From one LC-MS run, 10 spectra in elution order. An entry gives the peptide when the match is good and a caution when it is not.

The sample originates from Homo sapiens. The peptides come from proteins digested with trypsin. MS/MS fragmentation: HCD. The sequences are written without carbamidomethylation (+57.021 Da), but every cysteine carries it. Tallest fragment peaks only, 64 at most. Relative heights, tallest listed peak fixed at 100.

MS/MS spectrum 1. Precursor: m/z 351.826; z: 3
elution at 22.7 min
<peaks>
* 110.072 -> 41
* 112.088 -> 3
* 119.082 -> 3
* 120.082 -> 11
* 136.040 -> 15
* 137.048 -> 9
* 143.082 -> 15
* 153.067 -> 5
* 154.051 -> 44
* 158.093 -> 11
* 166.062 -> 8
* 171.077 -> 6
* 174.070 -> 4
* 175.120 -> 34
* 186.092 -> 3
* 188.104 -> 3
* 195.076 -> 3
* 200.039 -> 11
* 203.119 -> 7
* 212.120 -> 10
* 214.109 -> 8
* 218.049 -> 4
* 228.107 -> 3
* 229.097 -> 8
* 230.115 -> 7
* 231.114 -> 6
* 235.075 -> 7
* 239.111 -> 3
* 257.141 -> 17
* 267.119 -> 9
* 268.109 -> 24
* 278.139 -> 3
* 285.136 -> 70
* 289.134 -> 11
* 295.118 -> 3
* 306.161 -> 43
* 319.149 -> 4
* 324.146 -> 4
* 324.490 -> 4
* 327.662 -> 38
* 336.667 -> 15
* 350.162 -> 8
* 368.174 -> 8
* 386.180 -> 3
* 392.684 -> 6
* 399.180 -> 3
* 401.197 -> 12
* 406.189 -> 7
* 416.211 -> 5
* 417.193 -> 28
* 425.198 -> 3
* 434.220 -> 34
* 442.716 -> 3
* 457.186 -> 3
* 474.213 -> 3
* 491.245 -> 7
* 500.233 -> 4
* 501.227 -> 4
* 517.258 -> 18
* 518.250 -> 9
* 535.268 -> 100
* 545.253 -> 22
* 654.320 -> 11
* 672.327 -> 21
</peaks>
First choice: SM(ox)FHTQMR
Match confidence: very high
Share of listed intensity explained: 63%
Bonds covered: 6 of 7
Assigned peaks: 175.120 = y1, 306.161 = y2, 434.220 = y3, 535.268 = y4, 672.327 = y5, 336.667 = y5++, 235.075 = b2, 158.093 = y1-NH3, 289.134 = y2-NH3, 416.211 = y3-H2O, 417.193 = y3-NH3, 517.258 = y4-H2O, 654.320 = y5-H2O, 327.662 = y5-H2O++, 401.197 = y6-H2O++, 171.077 = b2-CH4SO, 230.115 = internal TQ, 257.141 = internal FH-CO, 285.136 = internal FH, 110.072 = immonium H, 112.088 = immonium R-NH3, 120.082 = immonium F

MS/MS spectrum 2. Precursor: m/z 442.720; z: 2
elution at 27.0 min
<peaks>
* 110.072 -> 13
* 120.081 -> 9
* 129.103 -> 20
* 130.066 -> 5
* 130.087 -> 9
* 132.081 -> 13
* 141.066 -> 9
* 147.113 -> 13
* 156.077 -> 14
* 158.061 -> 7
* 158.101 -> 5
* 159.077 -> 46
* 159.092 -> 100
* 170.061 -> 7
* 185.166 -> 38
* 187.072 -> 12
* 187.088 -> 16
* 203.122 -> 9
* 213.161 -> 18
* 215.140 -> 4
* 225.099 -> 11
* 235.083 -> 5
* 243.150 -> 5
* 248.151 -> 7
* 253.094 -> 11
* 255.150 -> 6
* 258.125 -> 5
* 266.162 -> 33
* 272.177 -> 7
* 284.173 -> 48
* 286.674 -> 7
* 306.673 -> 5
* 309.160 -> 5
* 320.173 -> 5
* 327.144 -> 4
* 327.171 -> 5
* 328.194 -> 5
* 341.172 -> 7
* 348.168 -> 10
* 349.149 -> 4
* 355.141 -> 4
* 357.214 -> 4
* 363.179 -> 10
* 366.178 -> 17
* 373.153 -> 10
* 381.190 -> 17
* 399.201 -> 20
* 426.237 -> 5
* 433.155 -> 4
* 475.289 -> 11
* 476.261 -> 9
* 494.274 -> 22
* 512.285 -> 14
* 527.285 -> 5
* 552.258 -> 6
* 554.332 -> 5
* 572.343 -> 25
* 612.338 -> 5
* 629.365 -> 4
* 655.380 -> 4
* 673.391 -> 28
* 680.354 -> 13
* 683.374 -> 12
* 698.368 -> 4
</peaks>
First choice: DAWLN(deam)HK
Match confidence: very high
Share of listed intensity explained: 51%
Bonds covered: 5 of 6
Assigned peaks: 147.113 = y1, 284.173 = y2, 399.201 = y3, 512.285 = y4, 698.368 = y5, 187.072 = b2, 373.153 = b3, 129.103 = y1-H2O, 130.087 = y1-NH3, 266.162 = y2-H2O, 381.190 = y3-H2O, 494.274 = y4-H2O, 341.172 = y5-NH3++, 355.141 = b3-H2O, 159.077 = a2, 366.178 = internal LN(deam)H, 552.258 = internal WLN(deam)H, 110.072 = immonium H, 159.092 = immonium W

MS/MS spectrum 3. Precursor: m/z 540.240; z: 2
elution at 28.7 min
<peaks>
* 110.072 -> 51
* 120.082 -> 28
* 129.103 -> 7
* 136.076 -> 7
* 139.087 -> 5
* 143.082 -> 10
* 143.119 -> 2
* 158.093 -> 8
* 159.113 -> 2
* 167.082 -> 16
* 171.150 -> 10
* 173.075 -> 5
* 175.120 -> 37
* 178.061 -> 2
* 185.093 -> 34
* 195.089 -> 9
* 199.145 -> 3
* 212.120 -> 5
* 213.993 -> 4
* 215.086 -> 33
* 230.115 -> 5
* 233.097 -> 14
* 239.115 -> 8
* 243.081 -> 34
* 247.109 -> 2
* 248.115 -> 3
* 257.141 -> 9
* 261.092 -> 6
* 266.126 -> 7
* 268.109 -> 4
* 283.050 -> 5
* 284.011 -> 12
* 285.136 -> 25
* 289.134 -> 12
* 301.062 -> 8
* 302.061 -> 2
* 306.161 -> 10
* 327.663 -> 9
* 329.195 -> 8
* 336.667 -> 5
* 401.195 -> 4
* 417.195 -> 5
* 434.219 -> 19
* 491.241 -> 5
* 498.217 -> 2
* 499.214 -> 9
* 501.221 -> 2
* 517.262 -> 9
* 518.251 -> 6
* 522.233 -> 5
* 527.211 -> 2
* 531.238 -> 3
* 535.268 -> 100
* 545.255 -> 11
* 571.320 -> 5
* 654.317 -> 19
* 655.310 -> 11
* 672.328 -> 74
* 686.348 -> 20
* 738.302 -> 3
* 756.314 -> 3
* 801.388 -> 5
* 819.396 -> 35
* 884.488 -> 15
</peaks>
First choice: (ac)-SMFHTQMR
Match confidence: high
Share of listed intensity explained: 64%
Bonds covered: 6 of 7
Assigned peaks: 175.120 = y1, 306.161 = y2, 434.219 = y3, 535.268 = y4, 672.328 = y5, 336.667 = y5++, 819.396 = y6, 261.092 = b2, 158.093 = y1-NH3, 289.134 = y2-NH3, 417.195 = y3-NH3, 517.262 = y4-H2O, 654.317 = y5-H2O, 327.663 = y5-H2O++, 801.388 = y6-H2O, 401.195 = y6-H2O++, 243.081 = b2-H2O, 527.211 = b4-H2O, 756.314 = b6-H2O, 233.097 = a2, 531.238 = prec-H2O++, 230.115 = internal TQ, 239.115 = internal HT, 257.141 = internal FH-CO, 285.136 = internal FH, 498.217 = internal HTQM, 110.072 = immonium H, 120.082 = immonium F

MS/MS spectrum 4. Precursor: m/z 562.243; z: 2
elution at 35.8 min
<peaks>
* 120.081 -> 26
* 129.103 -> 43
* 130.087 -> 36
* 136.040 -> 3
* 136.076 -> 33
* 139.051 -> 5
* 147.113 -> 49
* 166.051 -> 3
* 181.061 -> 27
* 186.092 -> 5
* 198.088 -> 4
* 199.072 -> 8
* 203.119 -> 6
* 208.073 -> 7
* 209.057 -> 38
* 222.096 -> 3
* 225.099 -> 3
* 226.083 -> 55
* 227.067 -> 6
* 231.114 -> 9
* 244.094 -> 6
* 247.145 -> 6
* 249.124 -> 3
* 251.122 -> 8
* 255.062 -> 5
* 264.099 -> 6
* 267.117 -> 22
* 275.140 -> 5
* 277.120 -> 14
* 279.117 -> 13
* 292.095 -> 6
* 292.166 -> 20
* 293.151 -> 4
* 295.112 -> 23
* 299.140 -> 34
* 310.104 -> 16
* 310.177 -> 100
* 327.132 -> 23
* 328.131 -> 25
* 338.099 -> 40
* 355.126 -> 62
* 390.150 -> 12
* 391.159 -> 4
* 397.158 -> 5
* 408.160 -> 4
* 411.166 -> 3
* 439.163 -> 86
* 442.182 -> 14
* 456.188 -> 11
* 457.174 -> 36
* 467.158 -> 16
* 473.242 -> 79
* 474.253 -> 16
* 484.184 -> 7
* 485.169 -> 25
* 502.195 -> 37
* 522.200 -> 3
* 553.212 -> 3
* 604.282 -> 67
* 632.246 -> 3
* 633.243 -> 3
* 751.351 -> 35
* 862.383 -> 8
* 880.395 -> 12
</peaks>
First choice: Q(deam)NEFMYYK
Match confidence: high
Lower-ranked matches: QN(deam)EFMYYK, very low
Share of listed intensity explained: 66%
Bonds covered: 6 of 7
Assigned peaks, assuming the first: 147.113 = y1, 310.177 = y2, 473.242 = y3, 604.282 = y4, 751.351 = y5, 880.395 = y6, 244.094 = b2, 129.103 = y1-H2O, 130.087 = y1-NH3, 292.166 = y2-H2O, 293.151 = y2-NH3, 862.383 = y6-H2O, 226.083 = b2-H2O, 227.067 = b2-NH3, 355.126 = b3-H2O, 502.195 = b4-H2O, 633.243 = b5-H2O, 249.124 = internal EF-CO, 251.122 = internal FM-CO, 267.117 = internal MY-CO, 277.120 = internal EF, 279.117 = internal FM, 295.112 = internal MY, 299.140 = internal YY-CO, 327.132 = internal YY, 390.150 = internal EFM-H2O, 408.160 = internal EFM, 442.182 = internal FMY, 522.200 = internal NEFM, 120.081 = immonium F, 136.076 = immonium Y

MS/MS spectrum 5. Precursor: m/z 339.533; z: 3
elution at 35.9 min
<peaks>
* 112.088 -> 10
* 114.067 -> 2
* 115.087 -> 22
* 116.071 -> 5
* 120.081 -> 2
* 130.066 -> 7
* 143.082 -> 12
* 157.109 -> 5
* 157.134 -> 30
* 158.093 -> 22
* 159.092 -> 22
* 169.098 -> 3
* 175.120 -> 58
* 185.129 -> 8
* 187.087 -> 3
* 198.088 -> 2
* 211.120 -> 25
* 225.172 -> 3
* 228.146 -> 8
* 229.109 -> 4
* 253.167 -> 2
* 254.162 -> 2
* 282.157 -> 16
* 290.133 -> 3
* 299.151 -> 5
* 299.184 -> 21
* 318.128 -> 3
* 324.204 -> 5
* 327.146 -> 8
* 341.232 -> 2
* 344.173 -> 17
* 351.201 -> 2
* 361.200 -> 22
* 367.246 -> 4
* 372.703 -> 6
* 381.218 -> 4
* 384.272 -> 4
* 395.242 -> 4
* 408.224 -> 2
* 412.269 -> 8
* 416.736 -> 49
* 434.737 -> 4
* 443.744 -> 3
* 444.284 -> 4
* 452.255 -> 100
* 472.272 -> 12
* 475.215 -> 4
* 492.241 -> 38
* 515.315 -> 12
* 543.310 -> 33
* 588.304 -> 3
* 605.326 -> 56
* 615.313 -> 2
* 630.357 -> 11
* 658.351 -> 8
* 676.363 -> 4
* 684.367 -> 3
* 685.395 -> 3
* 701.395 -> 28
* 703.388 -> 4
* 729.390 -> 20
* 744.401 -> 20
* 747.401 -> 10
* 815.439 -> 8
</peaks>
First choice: LAARIMWR
Match confidence: high
Share of listed intensity explained: 70%
Bonds covered: 7 of 7
Assigned peaks: 175.120 = y1, 361.200 = y2, 492.241 = y3, 605.326 = y4, 381.218 = y5++, 416.736 = y6++, 452.255 = y7++, 185.129 = b2, 412.269 = b4, 157.109 = y1-H2O, 158.093 = y1-NH3, 344.173 = y2-NH3, 475.215 = y3-NH3, 588.304 = y4-NH3, 744.401 = y5-NH3, 372.703 = y5-NH3++, 815.439 = y6-NH3, 408.224 = y6-NH3++, 443.744 = y7-NH3++, 395.242 = b4-NH3, 157.134 = a2, 384.272 = a4, 115.087 = internal AA-CO, 143.082 = internal AA, 228.146 = internal AR, 290.133 = internal MW-CO, 299.184 = internal AAR, 318.128 = internal MW, 341.232 = internal ARI, 472.272 = internal ARIM, 112.088 = immonium R-NH3, 159.092 = immonium W

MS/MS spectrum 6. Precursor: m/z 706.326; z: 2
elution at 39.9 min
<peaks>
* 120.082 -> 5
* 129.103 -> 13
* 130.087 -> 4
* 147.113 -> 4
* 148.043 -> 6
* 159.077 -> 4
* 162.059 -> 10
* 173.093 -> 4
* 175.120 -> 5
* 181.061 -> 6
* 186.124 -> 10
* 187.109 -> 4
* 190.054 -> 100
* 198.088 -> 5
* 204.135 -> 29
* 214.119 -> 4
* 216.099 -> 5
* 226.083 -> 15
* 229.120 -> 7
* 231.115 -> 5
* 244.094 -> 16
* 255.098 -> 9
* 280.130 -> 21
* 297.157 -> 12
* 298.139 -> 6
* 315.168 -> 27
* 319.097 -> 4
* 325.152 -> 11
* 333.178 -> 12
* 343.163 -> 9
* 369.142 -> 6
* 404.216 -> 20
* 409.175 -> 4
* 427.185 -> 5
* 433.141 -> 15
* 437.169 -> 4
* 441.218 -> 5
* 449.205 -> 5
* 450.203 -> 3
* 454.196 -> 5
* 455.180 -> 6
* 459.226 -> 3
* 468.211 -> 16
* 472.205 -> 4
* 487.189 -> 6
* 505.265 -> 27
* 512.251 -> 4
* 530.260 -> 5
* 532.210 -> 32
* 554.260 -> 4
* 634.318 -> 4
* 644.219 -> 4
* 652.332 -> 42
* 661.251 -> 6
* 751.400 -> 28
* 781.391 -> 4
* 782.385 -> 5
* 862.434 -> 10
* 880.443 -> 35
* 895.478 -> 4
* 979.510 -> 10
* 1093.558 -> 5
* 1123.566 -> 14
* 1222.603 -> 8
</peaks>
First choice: (ac)-M(ox)ENVEVFTAEGK
Match confidence: very high
Share of listed intensity explained: 79%
Bonds covered: 11 of 11
Assigned peaks: 147.113 = y1, 204.135 = y2, 333.178 = y3, 404.216 = y4, 505.265 = y5, 652.332 = y6, 751.400 = y7, 880.443 = y8, 979.510 = y9, 1093.558 = y10, 1222.603 = y11, 190.054 = b1, 319.097 = b2, 433.141 = b3, 532.210 = b4, 661.251 = b5, 129.103 = y1-H2O, 130.087 = y1-NH3, 186.124 = y2-H2O, 187.109 = y2-NH3, 315.168 = y3-H2O, 634.318 = y6-H2O, 862.434 = y8-H2O, 255.098 = b2-CH4SO, 369.142 = b3-CH4SO, 468.211 = b4-CH4SO, 644.219 = b5-NH3, 162.059 = a1, 173.093 = internal TA, 214.119 = internal NV, 216.099 = internal EN-CO, 226.083 = internal EN-H2O, 229.120 = internal VE, 244.094 = internal EN, 325.152 = internal ENV-H2O, 343.163 = internal ENV, 449.205 = internal FTAE, 472.205 = internal ENVE, 120.082 = immonium F

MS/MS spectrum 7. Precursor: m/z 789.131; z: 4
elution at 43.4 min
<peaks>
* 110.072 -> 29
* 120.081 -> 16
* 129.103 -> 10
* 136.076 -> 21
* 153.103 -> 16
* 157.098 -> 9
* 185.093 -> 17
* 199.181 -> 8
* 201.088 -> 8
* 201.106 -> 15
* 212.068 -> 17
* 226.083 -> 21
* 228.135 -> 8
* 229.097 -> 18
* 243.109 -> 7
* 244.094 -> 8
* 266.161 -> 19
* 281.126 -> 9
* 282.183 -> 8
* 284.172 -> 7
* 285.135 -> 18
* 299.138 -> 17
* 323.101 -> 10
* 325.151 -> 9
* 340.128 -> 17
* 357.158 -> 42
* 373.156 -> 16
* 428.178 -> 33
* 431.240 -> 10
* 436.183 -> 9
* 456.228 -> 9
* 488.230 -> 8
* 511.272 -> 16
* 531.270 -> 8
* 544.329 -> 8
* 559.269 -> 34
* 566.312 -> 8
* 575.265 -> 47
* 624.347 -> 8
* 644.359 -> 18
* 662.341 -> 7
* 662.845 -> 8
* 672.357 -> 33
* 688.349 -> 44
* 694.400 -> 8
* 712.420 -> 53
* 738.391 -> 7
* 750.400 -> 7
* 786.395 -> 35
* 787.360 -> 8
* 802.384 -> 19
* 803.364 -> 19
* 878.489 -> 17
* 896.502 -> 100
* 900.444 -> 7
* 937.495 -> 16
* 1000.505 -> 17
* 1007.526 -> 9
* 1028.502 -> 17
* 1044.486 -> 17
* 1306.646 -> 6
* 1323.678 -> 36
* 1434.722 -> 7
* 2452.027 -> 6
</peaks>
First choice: MREAALNNQPM(ox)QVMAEPSNEPSPALFHK
Match confidence: low
Lower-ranked matches: MREAALNNQPMQVM(ox)AEPSNEPSPALFHK, very low
Assigned peaks, assuming the first: 284.172 = y2, 431.240 = y3, 544.329 = y4, 712.420 = y6, 896.502 = y8, 1323.678 = y12, 662.341 = y12++, 488.230 = b4, 559.269 = b5, 672.357 = b6, 786.395 = b7, 900.444 = b8, 1028.502 = b9, 129.103 = y1-H2O, 266.161 = y2-H2O, 878.489 = y8-H2O, 1007.526 = y9-H2O, 1306.646 = y12-NH3, 1434.722 = y13-H2O, 644.359 = a6, 1000.505 = a9, 281.126 = internal PSN-H2O, 282.183 = internal PAL, 299.138 = internal PSN, 373.156 = internal QPM(ox), 428.178 = internal EPSN, 566.312 = internal PALFH, 110.072 = immonium H, 120.081 = immonium F, 662.845 = y12++ 13C

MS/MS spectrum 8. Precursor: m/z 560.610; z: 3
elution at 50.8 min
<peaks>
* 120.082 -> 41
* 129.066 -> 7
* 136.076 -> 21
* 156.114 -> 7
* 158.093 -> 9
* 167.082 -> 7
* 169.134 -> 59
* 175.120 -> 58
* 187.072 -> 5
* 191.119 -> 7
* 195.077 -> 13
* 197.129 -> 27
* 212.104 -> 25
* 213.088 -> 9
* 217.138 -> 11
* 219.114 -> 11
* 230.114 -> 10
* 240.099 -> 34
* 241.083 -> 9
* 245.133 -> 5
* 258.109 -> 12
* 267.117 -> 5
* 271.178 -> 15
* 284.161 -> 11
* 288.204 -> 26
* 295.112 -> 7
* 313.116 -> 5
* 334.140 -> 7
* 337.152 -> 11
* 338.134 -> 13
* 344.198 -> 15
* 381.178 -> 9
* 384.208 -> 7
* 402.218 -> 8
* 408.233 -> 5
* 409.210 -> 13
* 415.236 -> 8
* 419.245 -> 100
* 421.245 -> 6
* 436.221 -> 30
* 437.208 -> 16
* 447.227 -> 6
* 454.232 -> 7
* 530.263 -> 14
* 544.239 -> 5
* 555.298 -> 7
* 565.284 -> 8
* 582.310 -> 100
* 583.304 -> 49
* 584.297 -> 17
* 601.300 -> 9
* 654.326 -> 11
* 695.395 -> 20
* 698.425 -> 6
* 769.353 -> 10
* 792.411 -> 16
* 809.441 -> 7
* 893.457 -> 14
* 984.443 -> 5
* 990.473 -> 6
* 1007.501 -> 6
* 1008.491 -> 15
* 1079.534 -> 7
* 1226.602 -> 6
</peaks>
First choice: (pyro)-QEPVFADTNIYMLR
Match confidence: very high
Share of listed intensity explained: 68%
Bonds covered: 9 of 13
Assigned peaks: 175.120 = y1, 288.204 = y2, 419.245 = y3, 582.310 = y4, 695.395 = y5, 809.441 = y6, 241.083 = b2, 338.134 = b3, 437.208 = b4, 158.093 = y1-NH3, 271.178 = y2-NH3, 402.218 = y3-NH3, 565.284 = y4-NH3, 792.411 = y6-NH3, 893.457 = y7-NH3, 1007.501 = y8-H2O, 1008.491 = y8-NH3, 1079.534 = y9-NH3, 1226.602 = y10-NH3, 213.088 = a2, 409.210 = a4, 169.134 = internal PV-CO, 187.072 = internal AD, 191.119 = internal FA-CO, 197.129 = internal PV, 217.138 = internal ML-CO, 219.114 = internal FA, 245.133 = internal ML, 267.117 = internal YM-CO, 295.112 = internal YM, 334.140 = internal FAD, 344.198 = internal PVF, 415.236 = internal PVFA, 530.263 = internal PVFAD, 120.082 = immonium F, 136.076 = immonium Y

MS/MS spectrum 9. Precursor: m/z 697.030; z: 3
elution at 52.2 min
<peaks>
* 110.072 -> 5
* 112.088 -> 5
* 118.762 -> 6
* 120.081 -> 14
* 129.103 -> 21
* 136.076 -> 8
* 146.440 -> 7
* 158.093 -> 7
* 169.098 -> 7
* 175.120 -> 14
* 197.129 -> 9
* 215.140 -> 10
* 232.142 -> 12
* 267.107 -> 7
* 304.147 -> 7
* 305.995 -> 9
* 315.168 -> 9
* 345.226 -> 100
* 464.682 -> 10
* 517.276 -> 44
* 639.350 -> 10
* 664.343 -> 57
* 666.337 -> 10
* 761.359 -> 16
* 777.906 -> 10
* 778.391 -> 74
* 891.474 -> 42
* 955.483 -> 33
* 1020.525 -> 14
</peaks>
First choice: KPANDITSQLEINFGDLGR via the M+1 peak
Match confidence: high
Share of listed intensity explained: 84%
Bonds covered: 10 of 18
Assigned peaks: 175.120 = y1, 232.142 = y2, 345.226 = y3, 517.276 = y5, 664.343 = y6, 778.391 = y7, 891.474 = y8, 1020.525 = y9, 639.350 = b6, 955.483 = b9, 158.093 = y1-NH3, 761.359 = y7-NH3, 666.337 = y12-NH3++, 777.906 = b14-NH3++, 169.098 = internal PA, 197.129 = internal IT-H2O, 215.140 = internal IT, 112.088 = immonium R-NH3, 120.081 = immonium F

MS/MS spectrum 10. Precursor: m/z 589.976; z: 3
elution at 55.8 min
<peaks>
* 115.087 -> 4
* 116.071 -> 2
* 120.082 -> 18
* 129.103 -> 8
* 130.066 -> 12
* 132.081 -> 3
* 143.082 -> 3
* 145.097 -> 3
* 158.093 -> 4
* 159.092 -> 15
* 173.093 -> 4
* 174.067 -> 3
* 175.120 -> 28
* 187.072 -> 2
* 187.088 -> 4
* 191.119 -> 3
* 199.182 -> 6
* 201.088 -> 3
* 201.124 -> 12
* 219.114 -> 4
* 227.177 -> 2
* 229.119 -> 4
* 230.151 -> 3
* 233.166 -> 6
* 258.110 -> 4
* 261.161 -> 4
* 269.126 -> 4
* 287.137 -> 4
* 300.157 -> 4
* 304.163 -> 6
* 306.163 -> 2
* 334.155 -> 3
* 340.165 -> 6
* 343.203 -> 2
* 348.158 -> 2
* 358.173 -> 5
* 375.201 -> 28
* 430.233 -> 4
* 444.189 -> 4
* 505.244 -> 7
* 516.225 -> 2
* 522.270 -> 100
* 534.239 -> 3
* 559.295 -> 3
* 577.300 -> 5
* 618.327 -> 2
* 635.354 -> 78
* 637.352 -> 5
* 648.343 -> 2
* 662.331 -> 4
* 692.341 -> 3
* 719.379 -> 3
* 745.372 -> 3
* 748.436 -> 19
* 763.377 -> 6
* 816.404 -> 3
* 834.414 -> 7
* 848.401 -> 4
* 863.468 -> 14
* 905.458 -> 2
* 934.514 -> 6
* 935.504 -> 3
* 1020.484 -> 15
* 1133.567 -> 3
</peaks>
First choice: ATKEFWAADIIFAER
Match confidence: very high
Share of listed intensity explained: 87%
Bonds covered: 12 of 14
Assigned peaks: 175.120 = y1, 304.163 = y2, 375.201 = y3, 522.270 = y4, 635.354 = y5, 748.436 = y6, 863.468 = y7, 934.514 = y8, 173.093 = b2, 430.233 = b4, 577.300 = b5, 763.377 = b6, 834.414 = b7, 905.458 = b8, 1020.484 = b9, 1133.567 = b10, 158.093 = y1-NH3, 287.137 = y2-NH3, 358.173 = y3-NH3, 505.244 = y4-NH3, 618.327 = y5-NH3, 559.295 = b5-H2O, 745.372 = b6-H2O, 816.404 = b7-H2O, 145.097 = a2, 115.087 = internal AA-CO, 143.082 = internal AA, 187.072 = internal AD, 191.119 = internal FA-CO, 199.182 = internal II-CO, 201.088 = internal AE, 201.124 = internal DI-CO, 219.114 = internal FA, 227.177 = internal II, 229.119 = internal DI, 230.151 = internal TK, 233.166 = internal IF-CO, 258.110 = internal AAD, 261.161 = internal IF, 300.157 = internal ADI, 306.163 = internal FW-CO, 334.155 = internal FW, 348.158 = internal FAE, 444.189 = internal WAAD, 534.239 = internal EFWA, 120.082 = immonium F, 159.092 = immonium W